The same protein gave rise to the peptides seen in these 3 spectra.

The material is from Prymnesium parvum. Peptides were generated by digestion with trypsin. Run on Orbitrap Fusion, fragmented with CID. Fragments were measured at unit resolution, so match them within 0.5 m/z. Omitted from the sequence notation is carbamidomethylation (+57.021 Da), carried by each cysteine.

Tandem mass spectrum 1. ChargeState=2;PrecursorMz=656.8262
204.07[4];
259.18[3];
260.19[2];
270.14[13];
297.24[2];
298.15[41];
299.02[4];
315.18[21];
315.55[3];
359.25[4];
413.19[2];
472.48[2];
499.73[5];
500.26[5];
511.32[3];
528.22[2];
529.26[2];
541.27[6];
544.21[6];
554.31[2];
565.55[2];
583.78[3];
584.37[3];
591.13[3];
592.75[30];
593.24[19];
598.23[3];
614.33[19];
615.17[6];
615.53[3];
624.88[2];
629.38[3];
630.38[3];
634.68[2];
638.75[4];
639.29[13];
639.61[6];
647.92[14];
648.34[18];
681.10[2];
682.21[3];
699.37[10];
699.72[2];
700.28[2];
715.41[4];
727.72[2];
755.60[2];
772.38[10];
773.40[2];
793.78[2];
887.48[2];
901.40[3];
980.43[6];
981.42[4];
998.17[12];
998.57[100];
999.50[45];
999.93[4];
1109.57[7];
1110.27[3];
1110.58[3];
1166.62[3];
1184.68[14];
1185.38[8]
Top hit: KWPEGTPPSEGK (confidence 99%)
Identified fragments:
204.07[4] y2;
259.18[3] ?;
260.19[2] ?;
270.14[13] ?;
297.24[2] b2-H2O;
298.15[41] b2-NH3;
299.02[4] ?;
315.18[21] b2;
315.55[3] ?;
359.25[4] ?;
413.19[2] ?;
472.48[2] ?;
499.73[5] y10²⁺;
500.26[5] y5-NH3;
511.32[3] ?;
528.22[2] ?;
529.26[2] ?;
541.27[6] b4;
544.21[6] ?;
554.31[2] ?;
565.55[2] ?;
583.78[3] ?;
584.37[3] ?;
591.13[3] ?;
592.75[30] y11²⁺;
593.24[19] ?;
598.23[3] b5;
614.33[19] y6;
615.17[6] y6+i;
615.53[3] ?;
624.88[2] ?;
629.38[3] ?;
630.38[3] ?;
634.68[2] ?;
638.75[4] ?;
639.29[13] ?;
639.61[6] ?;
647.92[14] p-H2O²⁺;
648.34[18] ?;
681.10[2] ?;
682.21[3] ?;
699.37[10] b6;
699.72[2] ?;
700.28[2] ?;
715.41[4] y7;
727.72[2] ?;
755.60[2] ?;
772.38[10] y8;
773.40[2] y8+i;
793.78[2] ?;
887.48[2] ?;
901.40[3] y9;
980.43[6] ?;
981.42[4] ?;
998.17[12] ?;
998.57[100] y10;
999.50[45] y10+i;
999.93[4] ?;
1109.57[7] b10;
1110.27[3] ?;
1110.58[3] ?;
1166.62[3] ?;
1184.68[14] y11;
1185.38[8] ?

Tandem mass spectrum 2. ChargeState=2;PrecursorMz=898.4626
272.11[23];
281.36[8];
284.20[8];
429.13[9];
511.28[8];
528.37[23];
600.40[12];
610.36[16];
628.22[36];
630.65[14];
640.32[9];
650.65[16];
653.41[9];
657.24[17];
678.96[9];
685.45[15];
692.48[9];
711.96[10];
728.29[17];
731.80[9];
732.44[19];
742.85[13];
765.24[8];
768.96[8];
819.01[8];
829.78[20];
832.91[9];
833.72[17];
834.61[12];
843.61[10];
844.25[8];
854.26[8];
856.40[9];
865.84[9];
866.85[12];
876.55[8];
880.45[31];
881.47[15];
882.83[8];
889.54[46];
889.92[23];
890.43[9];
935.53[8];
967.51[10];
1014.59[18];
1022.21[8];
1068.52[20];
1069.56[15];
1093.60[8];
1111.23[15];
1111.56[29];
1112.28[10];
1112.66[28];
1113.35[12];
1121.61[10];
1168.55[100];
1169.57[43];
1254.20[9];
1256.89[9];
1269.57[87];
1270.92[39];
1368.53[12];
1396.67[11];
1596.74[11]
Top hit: KAVEVTGPNGDTVQGAPR (confidence 99%)
Identified fragments:
272.11[23] y2;
281.36[8] b3-H2O;
284.20[8] ?;
429.13[9] ?;
511.28[8] y5-NH3;
528.37[23] y5;
600.40[12] a6;
610.36[16] b6-H2O or y6-NH3;
628.22[36] b6;
630.65[14] ?;
640.32[9] ?;
650.65[16] ?;
653.41[9] ?;
657.24[17] a7;
678.96[9] ?;
685.45[15] b7;
692.48[9] ?;
711.96[10] ?;
728.29[17] y7;
731.80[9] ?;
732.44[19] ?;
742.85[13] ?;
765.24[8] b8-NH3;
768.96[8] ?;
819.01[8] ?;
829.78[20] ?;
832.91[9] ?;
833.72[17] ?;
834.61[12] ?;
843.61[10] y8;
844.25[8] ?;
854.26[8] ?;
856.40[9] ?;
865.84[9] ?;
866.85[12] ?;
876.55[8] ?;
880.45[31] ?;
881.47[15] ?;
882.83[8] ?;
889.54[46] p-H2O²⁺;
889.92[23] ?;
890.43[9] ?;
935.53[8] b10-H2O;
967.51[10] ?;
1014.59[18] y10;
1022.21[8] ?;
1068.52[20] b11;
1069.56[15] b11+i;
1093.60[8] y11-H2O;
1111.23[15] ?;
1111.56[29] y11;
1112.28[10] ?;
1112.66[28] ?;
1113.35[12] ?;
1121.61[10] ?;
1168.55[100] y12;
1169.57[43] ?;
1254.20[9] ?;
1256.89[9] ?;
1269.57[87] y13;
1270.92[39] ?;
1368.53[12] y14;
1396.67[11] b14;
1596.74[11] y16

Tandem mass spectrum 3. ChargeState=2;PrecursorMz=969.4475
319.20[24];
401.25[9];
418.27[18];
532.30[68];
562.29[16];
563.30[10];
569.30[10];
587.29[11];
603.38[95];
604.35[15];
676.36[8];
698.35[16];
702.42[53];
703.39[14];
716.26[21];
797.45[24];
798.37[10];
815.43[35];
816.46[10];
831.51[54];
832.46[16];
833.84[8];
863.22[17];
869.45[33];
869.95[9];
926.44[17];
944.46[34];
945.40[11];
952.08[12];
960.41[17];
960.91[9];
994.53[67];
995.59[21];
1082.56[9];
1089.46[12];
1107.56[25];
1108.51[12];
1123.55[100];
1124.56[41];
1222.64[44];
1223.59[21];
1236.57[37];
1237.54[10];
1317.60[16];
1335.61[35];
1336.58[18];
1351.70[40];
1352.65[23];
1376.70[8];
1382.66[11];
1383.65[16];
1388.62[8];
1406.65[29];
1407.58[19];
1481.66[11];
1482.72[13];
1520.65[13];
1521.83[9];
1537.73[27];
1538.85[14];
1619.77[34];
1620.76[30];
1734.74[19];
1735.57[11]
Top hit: SLAEGEEVEYEVANVDGK (confidence 99%)
Identified fragments:
319.20[24] y3;
401.25[9] b4;
418.27[18] y4;
532.30[68] y5;
562.29[16] y10²⁺;
563.30[10] ?;
569.30[10] b6-H2O;
587.29[11] b6;
603.38[95] y6;
604.35[15] y6+i;
676.36[8] y12²⁺;
698.35[16] b7-H2O;
702.42[53] y7;
703.39[14] y7+i;
716.26[21] b7;
797.45[24] b8-H2O;
798.37[10] b8-H2O+i;
815.43[35] b8;
816.46[10] b8+i;
831.51[54] y8;
832.46[16] y8+i;
833.84[8] y15²⁺;
863.22[17] ?;
869.45[33] y16²⁺;
869.95[9] ?;
926.44[17] b9-H2O;
944.46[34] b9;
945.40[11] b9+i;
952.08[12] ?;
960.41[17] p-H2O²⁺;
960.91[9] ?;
994.53[67] y9;
995.59[21] y9+i;
1082.56[9] ?;
1089.46[12] b10-H2O;
1107.56[25] b10;
1108.51[12] b10+i;
1123.55[100] y10;
1124.56[41] y10+i;
1222.64[44] y11;
1223.59[21] y11+i;
1236.57[37] b11;
1237.54[10] b11+i;
1317.60[16] b12-H2O;
1335.61[35] b12;
1336.58[18] b12+i;
1351.70[40] y12;
1352.65[23] y12+i;
1376.70[8] ?;
1382.66[11] ?;
1383.65[16] ?;
1388.62[8] b13-H2O;
1406.65[29] b13;
1407.58[19] b13+i;
1481.66[11] ?;
1482.72[13] ?;
1520.65[13] b14;
1521.83[9] b14+i;
1537.73[27] y14;
1538.85[14] y14+i;
1619.77[34] b15;
1620.76[30] b15+i;
1734.74[19] b16;
1735.57[11] b16+i

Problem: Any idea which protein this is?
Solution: CSD domain-containing protein (AB1Y20_005265, A0AB34J5C2).

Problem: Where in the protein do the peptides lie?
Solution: SLAEGEEVEYEVANVDGK (44-61), KWPEGTPPSEGK (91-102), KAVEVTGPNGDTVQGAPR (161-178).

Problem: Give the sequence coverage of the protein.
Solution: The coverage comes to 48 of 190 residues, or 25%.